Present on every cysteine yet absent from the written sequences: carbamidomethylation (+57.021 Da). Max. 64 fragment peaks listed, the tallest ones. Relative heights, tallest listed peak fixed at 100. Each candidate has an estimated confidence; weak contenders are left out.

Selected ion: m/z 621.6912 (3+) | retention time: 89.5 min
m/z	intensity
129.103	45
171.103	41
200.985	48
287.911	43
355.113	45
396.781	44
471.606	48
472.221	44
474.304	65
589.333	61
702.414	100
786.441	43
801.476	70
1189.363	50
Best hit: TATFSISILQVIDTVVR, probable
Modifications: none | Cleavages seen: 4 of 16 | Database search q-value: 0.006 | Organism: Aspergillus brasiliensis | Precursor neutral mass: 1862.052 Da | Order not shown by the fragments: T1-Q10, T14-R17
Identified fragments: y4 at 474.304, y5 at 589.333, y6 at 702.414, y7 at 801.476

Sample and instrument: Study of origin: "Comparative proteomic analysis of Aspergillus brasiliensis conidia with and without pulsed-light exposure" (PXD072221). The sample was obtained from Aspergillus brasiliensis CBS 101740. Sample conditions: strain: CBS 101740; material: conidia; treatment: pulsed light; dose: 1.24 J/cm2. Digestion: trypsin. Acquisition instrument: Q Exactive HF.